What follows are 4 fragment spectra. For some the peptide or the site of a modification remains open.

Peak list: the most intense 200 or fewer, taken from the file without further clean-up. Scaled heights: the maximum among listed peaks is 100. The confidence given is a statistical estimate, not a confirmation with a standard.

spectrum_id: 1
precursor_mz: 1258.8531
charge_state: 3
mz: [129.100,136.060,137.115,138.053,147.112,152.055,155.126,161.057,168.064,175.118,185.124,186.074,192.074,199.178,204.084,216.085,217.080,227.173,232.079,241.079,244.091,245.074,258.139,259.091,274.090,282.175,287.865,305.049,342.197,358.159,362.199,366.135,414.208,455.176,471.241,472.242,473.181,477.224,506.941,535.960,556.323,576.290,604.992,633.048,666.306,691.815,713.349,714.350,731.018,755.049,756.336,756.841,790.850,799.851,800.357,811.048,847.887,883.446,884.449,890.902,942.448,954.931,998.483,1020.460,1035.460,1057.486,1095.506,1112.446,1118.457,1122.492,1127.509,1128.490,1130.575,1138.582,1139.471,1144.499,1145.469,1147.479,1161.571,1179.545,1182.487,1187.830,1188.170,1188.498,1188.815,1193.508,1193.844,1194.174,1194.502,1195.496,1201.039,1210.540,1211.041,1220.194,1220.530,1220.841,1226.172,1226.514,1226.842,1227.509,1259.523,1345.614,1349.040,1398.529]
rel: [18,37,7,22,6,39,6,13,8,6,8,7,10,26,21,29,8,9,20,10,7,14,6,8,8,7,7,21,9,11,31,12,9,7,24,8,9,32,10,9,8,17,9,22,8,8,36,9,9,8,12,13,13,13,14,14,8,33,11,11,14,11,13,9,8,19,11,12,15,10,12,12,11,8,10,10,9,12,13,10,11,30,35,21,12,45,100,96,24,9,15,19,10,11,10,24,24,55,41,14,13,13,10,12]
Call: ILDELDKDDSTHESLS(ph)QES(ph)ESEEDGIHVDSQK, probability 0.35; else ILDELDKDDSTHESLS(ph)QESES(ph)EEDGIHVDSQK, probability 0.25; else ILDELDKDDSTHES(ph)LSQES(ph)ESEEDGIHVDSQK, probability 0.15; else ILDELDKDDSTHES(ph)LSQESES(ph)EEDGIHVDSQK, probability 0.15
Peak annotations, taking the likeliest candidate: 1226.514 [parent-H3PO4+++ 13C], 1226.842 [parent-H3PO4+++ 13C2], 713.349 [y6+], 883.446 [y8+], 477.224 [y4+], 362.199 [y3+], 199.178 [a2+], 471.241 [b4+], 1226.172 [parent-H3PO4+++], 1057.486 [b9+], 129.100 [y1-H2O+], 576.290 [y5+], 800.357 [b14++ 13C], 799.851 [b14++], 756.841 [b13++ 13C], 998.483 [y9+], 790.850 [b14-H2O++], 1127.509 [y10+], 756.336 [b13++], 884.449 [y8+ 13C], 954.931 [b17-H3PO4++], 358.159 [internal-LDE], 890.902 [b16-H3PO4++], 227.173 [b2+], 342.197 [b3+], 714.350 [y6+ 13C], 473.181 [internal-DELD], 847.887 [b15-NH3++], 691.815 [b12++], 472.242 [b4+ 13C], 455.176 [internal-STHE], 258.139 [y2-NH3+], 147.112 [y1+]

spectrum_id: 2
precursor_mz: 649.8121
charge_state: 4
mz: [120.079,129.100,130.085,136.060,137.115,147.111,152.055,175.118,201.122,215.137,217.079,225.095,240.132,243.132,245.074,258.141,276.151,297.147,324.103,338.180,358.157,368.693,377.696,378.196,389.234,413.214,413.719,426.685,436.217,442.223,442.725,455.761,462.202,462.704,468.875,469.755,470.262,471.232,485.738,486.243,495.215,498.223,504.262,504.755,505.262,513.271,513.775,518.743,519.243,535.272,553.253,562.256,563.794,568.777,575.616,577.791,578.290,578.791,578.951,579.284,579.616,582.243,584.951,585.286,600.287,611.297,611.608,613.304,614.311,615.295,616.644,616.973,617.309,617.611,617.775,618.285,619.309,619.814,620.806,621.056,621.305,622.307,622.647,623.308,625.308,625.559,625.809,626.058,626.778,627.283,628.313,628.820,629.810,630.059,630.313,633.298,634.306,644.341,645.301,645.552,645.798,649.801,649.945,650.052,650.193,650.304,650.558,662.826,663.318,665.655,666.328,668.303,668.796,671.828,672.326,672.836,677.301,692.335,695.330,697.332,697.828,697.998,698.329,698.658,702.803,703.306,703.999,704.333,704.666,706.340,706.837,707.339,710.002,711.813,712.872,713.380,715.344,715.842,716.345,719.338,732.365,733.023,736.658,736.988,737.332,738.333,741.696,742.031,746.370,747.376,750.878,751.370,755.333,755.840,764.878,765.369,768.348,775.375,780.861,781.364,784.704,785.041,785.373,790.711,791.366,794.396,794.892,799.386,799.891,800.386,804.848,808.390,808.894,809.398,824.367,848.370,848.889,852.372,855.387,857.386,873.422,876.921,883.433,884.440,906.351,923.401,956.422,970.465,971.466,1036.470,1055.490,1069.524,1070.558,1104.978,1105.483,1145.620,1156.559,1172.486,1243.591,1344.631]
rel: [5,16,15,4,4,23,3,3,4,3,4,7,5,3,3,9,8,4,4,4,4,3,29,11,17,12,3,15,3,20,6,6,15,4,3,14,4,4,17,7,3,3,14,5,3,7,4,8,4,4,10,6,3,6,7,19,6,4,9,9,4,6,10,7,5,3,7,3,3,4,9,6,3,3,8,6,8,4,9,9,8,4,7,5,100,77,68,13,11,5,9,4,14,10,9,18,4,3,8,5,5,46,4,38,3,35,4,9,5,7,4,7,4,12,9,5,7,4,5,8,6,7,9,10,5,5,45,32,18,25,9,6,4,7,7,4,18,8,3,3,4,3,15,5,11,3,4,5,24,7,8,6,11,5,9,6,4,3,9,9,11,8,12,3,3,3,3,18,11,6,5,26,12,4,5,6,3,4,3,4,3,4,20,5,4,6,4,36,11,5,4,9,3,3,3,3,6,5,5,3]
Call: RS(ph)LRGSDALSETSSVSHIEDLEK, probability 0.60; else RSLRGS(ph)DALSETSSVSHIEDLEK, probability 0.40
Peak annotations, taking the likeliest candidate: 625.308 [parent-H3PO4++++], 625.559 [parent-H3PO4++++ 13C], 625.809 [parent-H3PO4++++ 13C2], 649.801 [parent++++], 650.052 [parent++++ 13C], 970.465 [y8+], 650.304 [parent++++ 13C2], 377.696 [b7-H3PO4++], 808.390 [b16-H3PO4++], 746.370 [y6+], 147.111 [y1+], 442.223 [y7++], 883.433 [y7+], 577.791 [b11-H3PO4++], 715.344 [b14-H3PO4++], 633.298 [y5+], 485.738 [y8++], 389.234 [y3+], 129.100 [y1-H2O+], 462.202 [b8++], 130.085 [y1-NH3+], 736.658 [b20+++], 426.685 [b7++], 469.755 [b9-H3PO4++], 504.262 [y4+], 626.058 [parent-H3PO4++++ 13C3], 413.214 [b8-H3PO4++], 808.894 [b16-H3PO4++ 13C], 671.828 [b13-H3PO4++], 737.332 [b6+], 378.196 [b7-H3PO4++ 13C], 971.466 [y8+ 13C], 755.333 [b14-H2O++], 626.778 [b11++], 553.253 [b10-H2O++], 628.313 [b12-H3PO4++], 780.861 [y14++], 258.141 [y2-H2O+], 1069.524 [y9+], 764.878 [b15-H3PO4++], 672.326 [b13-H3PO4++ 13C], 781.364 [y14++ 13C], 518.743 [b9++], 645.301 [parent-H2O++++], 715.842 [b14-H3PO4++ 13C], 276.151 [y2+], 617.775 [b11-H2O++], 677.301 [b12++], 747.376 [y6+ 13C], 513.271 [b10-H3PO4++], 486.243 [y4-H2O+], 668.303 [b12-H2O++], 225.095 [internal-SH], 711.813 [b13-H2O++], 765.369 [b15-H3PO4++ 13C], 578.290 [b11-H3PO4++ 13C], 1156.559 [y10+], 923.401 [b8+], 848.370 [b16-H2O++], 562.256 [b10++], 618.285 [b11-H2O++ 13C], 442.725 [y7++ 13C], 1243.591 [y11+], 645.798 [parent-NH3++++ 13C], 736.988 [b20+++ 13C], 627.283 [b11++ 13C], 884.440 [y7+ 13C], 824.367 [a7+], 755.840 [b14-H2O++ 13C], 645.552 [parent-NH3++++], 1036.470 [b9+], 672.836 [b13-H3PO4++ 13C2], 804.848 [b15-H2O++], 809.398 [b16-H3PO4++ 13C2], 513.775 [b10-H3PO4++ 13C], 217.079 [internal-SE], 201.122 [internal-LS], 668.796 [b12-NH3++], 578.791 [b11-H3PO4++ 13C2], 470.262 [b9-H3PO4++ 13C], 857.386 [b16++], 634.306 [y5+ 13C], 462.704 [b8++ 13C], 650.558 [parent++++ 13C3], 358.157 [internal-IED], 471.232 [internal-IEDL], 615.295 [y5-H2O+], 628.820 [b12-H3PO4++ 13C], 876.921 [b17-H3PO4++], 1055.490 [b20-H3PO4++], 852.372 [b7+], 324.103 [b2+], 297.147 [b4++], 535.272 [y9++], 338.180 [internal-SHI], 519.243 [b9++ 13C], 738.333 [b6+ 13C], 495.215 [internal-HIED], 617.611 [b17+++], 413.719 [b8-H3PO4++ 13C], 505.262 [y4+ 13C], 716.345 [b14-H3PO4++ 13C2], 243.132 [internal-IE], 613.304 [y11-H2O++], 215.137 [internal-IE-CO], 1344.631 [y12+], 245.074 [internal-ED]

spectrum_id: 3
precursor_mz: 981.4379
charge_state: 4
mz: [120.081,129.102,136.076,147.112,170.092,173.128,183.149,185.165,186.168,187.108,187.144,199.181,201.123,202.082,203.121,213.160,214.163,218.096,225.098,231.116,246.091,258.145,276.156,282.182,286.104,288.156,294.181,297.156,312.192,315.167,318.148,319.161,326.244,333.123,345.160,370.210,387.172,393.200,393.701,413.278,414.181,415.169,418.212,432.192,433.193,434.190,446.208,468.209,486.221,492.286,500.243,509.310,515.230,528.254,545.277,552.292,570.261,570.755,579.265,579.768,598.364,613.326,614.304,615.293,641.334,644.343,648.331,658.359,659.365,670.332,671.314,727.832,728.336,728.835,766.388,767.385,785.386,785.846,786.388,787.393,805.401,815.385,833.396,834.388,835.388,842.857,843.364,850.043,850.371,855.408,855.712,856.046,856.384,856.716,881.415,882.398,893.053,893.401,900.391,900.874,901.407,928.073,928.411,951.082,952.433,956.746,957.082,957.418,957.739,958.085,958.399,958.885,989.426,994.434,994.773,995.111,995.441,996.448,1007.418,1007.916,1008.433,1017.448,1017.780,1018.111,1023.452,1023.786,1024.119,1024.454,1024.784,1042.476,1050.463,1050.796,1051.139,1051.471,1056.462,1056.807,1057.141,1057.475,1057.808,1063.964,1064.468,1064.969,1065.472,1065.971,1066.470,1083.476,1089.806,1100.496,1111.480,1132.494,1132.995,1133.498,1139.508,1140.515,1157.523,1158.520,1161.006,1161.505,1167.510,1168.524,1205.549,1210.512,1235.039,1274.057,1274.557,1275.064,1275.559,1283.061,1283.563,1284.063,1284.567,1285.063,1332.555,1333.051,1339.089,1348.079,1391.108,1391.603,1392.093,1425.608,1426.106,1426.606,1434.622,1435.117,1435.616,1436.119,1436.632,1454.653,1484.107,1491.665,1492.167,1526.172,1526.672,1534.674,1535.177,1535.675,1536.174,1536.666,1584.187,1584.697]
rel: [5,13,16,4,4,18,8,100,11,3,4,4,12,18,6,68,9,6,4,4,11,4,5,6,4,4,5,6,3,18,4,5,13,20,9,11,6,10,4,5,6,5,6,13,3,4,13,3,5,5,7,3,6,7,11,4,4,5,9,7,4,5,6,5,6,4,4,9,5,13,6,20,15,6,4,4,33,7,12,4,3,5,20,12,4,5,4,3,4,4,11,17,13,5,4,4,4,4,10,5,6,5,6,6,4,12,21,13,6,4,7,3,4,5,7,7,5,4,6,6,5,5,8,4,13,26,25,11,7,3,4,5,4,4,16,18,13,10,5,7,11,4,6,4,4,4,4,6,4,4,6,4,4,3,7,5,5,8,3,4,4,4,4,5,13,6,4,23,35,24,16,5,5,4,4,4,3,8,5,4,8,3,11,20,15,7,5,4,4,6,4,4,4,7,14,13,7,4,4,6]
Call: VILSNMVSISSEPFGHLVDDDDIS(ph)DQEDHRSEEK, probability 0.99
Chemical formula: C161H253N44O66PS
Precursor mass error: -0.7 ppm
Order taken from the database: V1-I2, N5-M6, V7-D25, E27-D28, R30-E32
Peak annotations: 185.165 [a2+], 213.160 [b2+], 1283.563 [y22-H3PO4++ 13C], 785.386 [y6+], 1284.063 [y22-H3PO4++ 13C2], 1283.061 [y22-H3PO4++], 333.123 [internal-SNM], 1435.117 [y25-H3PO4++ 13C], 727.832 [y12-H3PO4++], 173.128 [internal-LS-CO], 202.082 [internal-SN], 315.167 [internal-LSN], 1284.567 [y22-H3PO4++ 13C3], 1435.616 [y25-H3PO4++ 13C2], 728.336 [y12-H3PO4++ 13C], 432.192 [internal-SNMV], 129.102 [y1-H2O+], 326.244 [b3+], 446.208 [internal-LSNM], 786.388 [y6+ 13C], 201.123 [internal-LS], 186.168 [a2+ 13C], 246.091 [internal-NM], 1434.622 [y25-H3PO4++], 1064.468 [y18-H3PO4++ 13C], 393.200 [y6++], 579.265 [y9++], 214.163 [b2+ 13C], 345.160 [internal-NMV], 658.359 [b6+], 1391.603 [y24-H3PO4++ 13C], 1161.505 [y20-H3PO4++ 13C], 1157.523 [y9+], 1436.119 [y25-H3PO4++ 13C3], 1063.964 [y18-H3PO4++], 579.768 [y9++ 13C], 1007.418 [y17-H3PO4++], 297.156 [internal-LSN-H2O], 1007.916 [y17-H3PO4++ 13C], 218.096 [internal-NM-CO], 1584.697 [y28-H3PO4++ 13C], 641.334 [b6-NH3+], 1065.472 [y18-H3PO4++ 13C3], 203.121 [internal-MV-CO], 928.411 [y32++++], 1132.995 [y19-H3PO4++ 13C], 515.230 [y8++], 728.835 [y12-H3PO4++ 13C2], 1161.006 [y20-H3PO4++], 1158.520 [y9+ 13C], 413.278 [b4+], 276.156 [y2+], 1392.093 [y24-H3PO4++ 13C2], 570.755 [y9-NH3++], 120.081 [immonium F], 842.857 [y14-H3PO4++], 659.365 [b6+ 13C], 1008.433 [y17-H3PO4++ 13C2], 648.331 [y5+], 288.156 [internal-SIS], 147.112 [y1+], 1584.187 [y28-H3PO4++], 258.145 [y2-H2O+], 231.116 [internal-MV], 882.398 [y7-H2O+], 1064.969 [y18-H3PO4++ 13C2], 1133.498 [y19-H3PO4++ 13C2], 318.148 [internal-MVS], 393.701 [y6++ 13C], 843.364 [y14-H3PO4++ 13C], 1139.508 [y9-H2O+], 552.292 [internal-PFGHL], 787.393 [y6+ 13C2], 1454.653 [y12-H3PO4+], 1132.494 [y19-H3PO4++], 570.261 [y9-H2O++], 187.108 [internal-VS], 1391.108 [y24-H3PO4++], 433.193 [internal-SNMV 13C], 509.310 [b5-H2O+], 1140.515 [y9-H2O+ 13C]

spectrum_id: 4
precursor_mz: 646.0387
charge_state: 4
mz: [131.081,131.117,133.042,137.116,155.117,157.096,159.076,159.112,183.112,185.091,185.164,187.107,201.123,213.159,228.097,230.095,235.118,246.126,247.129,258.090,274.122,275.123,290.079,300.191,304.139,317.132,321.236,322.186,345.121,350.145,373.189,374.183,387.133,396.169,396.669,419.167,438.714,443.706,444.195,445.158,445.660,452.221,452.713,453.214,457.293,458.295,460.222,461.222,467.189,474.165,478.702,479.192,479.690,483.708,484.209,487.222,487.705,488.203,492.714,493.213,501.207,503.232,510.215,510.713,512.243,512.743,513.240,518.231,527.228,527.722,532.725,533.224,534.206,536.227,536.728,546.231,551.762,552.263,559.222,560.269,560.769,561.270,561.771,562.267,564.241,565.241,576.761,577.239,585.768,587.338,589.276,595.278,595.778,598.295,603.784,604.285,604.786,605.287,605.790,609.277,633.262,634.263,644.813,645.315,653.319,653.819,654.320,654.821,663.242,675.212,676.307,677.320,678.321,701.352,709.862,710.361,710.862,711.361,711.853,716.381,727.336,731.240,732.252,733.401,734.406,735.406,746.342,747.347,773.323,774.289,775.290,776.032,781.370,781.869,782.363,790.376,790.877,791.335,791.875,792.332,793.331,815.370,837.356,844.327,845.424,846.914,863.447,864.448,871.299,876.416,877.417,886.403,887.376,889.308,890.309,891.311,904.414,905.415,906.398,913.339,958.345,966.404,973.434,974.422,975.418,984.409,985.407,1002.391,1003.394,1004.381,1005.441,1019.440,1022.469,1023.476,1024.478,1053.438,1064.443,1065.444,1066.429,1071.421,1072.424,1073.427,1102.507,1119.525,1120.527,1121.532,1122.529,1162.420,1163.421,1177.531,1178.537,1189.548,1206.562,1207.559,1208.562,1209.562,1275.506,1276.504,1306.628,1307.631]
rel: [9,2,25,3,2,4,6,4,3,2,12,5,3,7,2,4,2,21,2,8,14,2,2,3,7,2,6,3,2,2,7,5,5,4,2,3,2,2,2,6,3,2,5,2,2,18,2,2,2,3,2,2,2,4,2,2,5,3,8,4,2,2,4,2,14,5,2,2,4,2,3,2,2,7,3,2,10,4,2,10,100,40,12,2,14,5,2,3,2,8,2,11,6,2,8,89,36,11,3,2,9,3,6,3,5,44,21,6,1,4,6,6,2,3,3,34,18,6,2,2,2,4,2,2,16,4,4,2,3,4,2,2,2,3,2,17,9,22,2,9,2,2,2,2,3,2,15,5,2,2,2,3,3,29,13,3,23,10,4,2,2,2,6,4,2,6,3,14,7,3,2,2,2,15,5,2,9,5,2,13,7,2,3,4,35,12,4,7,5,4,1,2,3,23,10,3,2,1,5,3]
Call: SAS(ph)PHDVDLC(cam)LVSPC(cam)EFEHR(+10)K(+8), probability 0.90; else S(ph)ASPHDVDLC(cam)LVSPC(cam)EFEHR(+10)K(+8), probability 0.05
Chemical formula: C93[13C]12H164N25[15N]6O38PS2
Precursor mass error: -0.0 ppm
Order taken from the database: S1-A2, S3-D6, V7-D8, R20-K21
Peak annotations, taking the likeliest candidate: 560.769 [y8++], 604.285 [y9++], 653.819 [y10++], 561.270 [y8++ 13C], 604.786 [y9++ 13C], 1120.527 [y8+], 710.361 [y11++], 889.308 [b8+], 133.042 [immonium C(cam)], 1207.559 [y9+], 791.335 [b8-H3PO4+], 654.320 [y10++ 13C], 246.126 [internal-LC(cam)-CO], 710.862 [y11++ 13C], 458.295 [y3+], 790.376 [y12++], 734.406 [y5+], 1023.476 [y7+], 863.447 [y6+], 274.122 [internal-LC(cam)], 512.243 [y7++], 1002.391 [b9+], 564.241 [internal-PHDVD], 890.309 [b8+ 13C], 1121.532 [y8+ 13C], 561.771 [y8++ 13C2], 185.164 [internal-LV-CO], 595.278 [y9-H2O++], 605.287 [y9++ 13C2], 1208.562 [y9+ 13C], 551.762 [y8-H2O++], 790.877 [y12++ 13C], 1064.443 [b10-H3PO4+], 792.332 [b8-H3PO4+ 13C], 131.081 [a2+], 587.338 [y4+], 258.090 [internal-PC(cam)], 213.159 [internal-LV], 1162.420 [b10+], 373.189 [internal-C(cam)LV], 1003.394 [b9+ 13C], 676.307 [b7-H3PO4+], 445.158 [b8++], 159.076 [b2+], 677.320 [internal-PHDVDL], 595.778 [y9-H2O++ 13C], 711.361 [y11++ 13C2], 654.821 [y10++ 13C2], 321.236 [y2+], 187.107 [internal-VS], 387.133 [internal-PC(cam)E], 374.183 [y8+++], 1024.478 [y7+ 13C], 512.743 [y7++ 13C], 1065.444 [b10-H3PO4+ 13C], 1306.628 [y10+], 565.241 [internal-PHDVD 13C], 1163.421 [b10+ 13C], 864.448 [y6+ 13C], 452.713 [b9-H3PO4++], 159.112 [internal-VS-CO], 230.095 [internal-PC(cam)-CO], 396.169 [b8-H3PO4++], 157.096 [internal-SP-CO], 1119.525 [y18-H2O++], 735.406 [y5+ 13C], 1177.531 [b11-H3PO4+], 552.263 [y8-H2O++ 13C], 1122.529 [y8+ 13C2], 675.212 [b6+], 300.191 [internal-LVS], 445.660 [b8++ 13C], 891.311 [b8+ 13C2], 474.165 [internal-SPC(cam)E], 577.239 [b6-H3PO4+], 532.725 [b10-H3PO4++], 701.352 [y11-H2O++], 781.869 [y12-NH3++], 1004.381 [b9+ 13C2], 1209.562 [y9+ 13C2], 137.116 [y1-H2O+], 605.790 [y9++ 13C3], 1307.631 [y10+ 13C], 793.331 [b8-H3PO4+ 13C2], 444.195 [internal-VSPC(cam)], 467.189 [internal-HDVD], 562.267 [y8++ 13C3], 235.118 [internal-PH], 781.370 [y12-H2O++], 846.914 [y13++], 782.363 [y12-NH3++ 13C], 460.222 [internal-C(cam)LVS], 345.121 [internal-SPC(cam)], 678.321 [internal-PHDVDL 13C], 350.145 [internal-PHD], 247.129 [internal-LC(cam)-CO 13C], 185.091 [internal-SP], 871.299 [b8-H2O+], 533.224 [b10-H3PO4++ 13C], 711.853 [y11++ 13C3], 275.123 [internal-LC(cam) 13C], 1189.548 [y9-H2O+], 228.097 [b3-H3PO4+], 534.206 [internal-PC(cam)EF], 1275.506 [b11+], 513.240 [y7++ 13C2], 453.214 [b9-H3PO4++ 13C], 290.079 [internal-C(cam)E], 503.232 [y7-H2O++], 396.669 [b8-H3PO4++ 13C], 1276.504 [b11+ 13C], 1178.537 [b11-H3PO4+ 13C], 663.242 [internal-PC(cam)EFE]

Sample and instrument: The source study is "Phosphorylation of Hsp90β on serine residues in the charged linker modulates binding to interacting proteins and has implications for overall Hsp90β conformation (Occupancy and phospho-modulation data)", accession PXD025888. Derived from Homo sapiens. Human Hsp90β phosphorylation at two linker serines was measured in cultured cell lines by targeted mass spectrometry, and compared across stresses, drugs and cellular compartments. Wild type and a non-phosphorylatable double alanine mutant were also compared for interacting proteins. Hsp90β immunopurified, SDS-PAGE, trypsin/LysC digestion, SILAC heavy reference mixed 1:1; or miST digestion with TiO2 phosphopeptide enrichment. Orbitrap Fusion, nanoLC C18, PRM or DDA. The mass spectrometer used for acquisition was Orbitrap Fusion.